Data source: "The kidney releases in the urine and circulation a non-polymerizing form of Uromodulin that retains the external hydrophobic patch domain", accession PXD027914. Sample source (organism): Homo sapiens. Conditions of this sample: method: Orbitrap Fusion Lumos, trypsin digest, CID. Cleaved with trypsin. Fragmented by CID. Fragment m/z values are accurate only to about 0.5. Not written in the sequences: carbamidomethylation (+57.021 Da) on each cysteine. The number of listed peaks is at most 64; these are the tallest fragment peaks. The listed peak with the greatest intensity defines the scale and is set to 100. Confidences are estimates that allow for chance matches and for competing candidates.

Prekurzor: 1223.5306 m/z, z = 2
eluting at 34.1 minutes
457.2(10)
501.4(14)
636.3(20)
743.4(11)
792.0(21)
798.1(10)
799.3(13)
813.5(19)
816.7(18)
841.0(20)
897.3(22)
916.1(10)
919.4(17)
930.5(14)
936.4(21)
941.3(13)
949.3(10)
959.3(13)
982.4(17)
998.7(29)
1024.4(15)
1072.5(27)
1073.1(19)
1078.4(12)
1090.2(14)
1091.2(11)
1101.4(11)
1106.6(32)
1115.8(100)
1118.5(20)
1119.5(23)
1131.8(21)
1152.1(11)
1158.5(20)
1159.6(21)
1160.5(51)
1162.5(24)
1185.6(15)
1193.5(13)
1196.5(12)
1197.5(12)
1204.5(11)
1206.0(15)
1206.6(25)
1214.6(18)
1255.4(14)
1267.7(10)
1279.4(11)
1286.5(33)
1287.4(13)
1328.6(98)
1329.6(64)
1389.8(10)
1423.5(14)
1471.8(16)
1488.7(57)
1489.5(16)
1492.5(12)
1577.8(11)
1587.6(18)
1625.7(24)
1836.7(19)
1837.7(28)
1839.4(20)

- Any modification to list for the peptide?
  No modification to report.

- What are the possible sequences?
  TDSFCPLHCPAHSHYSICTR
Conf.: 99%
Also possible: none found

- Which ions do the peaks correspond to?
  636.3  y5
799.3  y6
936.4  y7
1160.5  y9
1328.6  y11
1488.7  y12
1625.7  y13
813.5  y13++
998.7  y16++
1115.8  y18++
1118.5  b9
1286.5  b11
1423.5  b12
1106.6  y18-H2O++
1197.5  b10-H2O
1492.5  b13-H2O
930.5  a8
1287.4  b11 isotope
1329.6  y11 isotope

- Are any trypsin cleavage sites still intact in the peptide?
  No missed sites.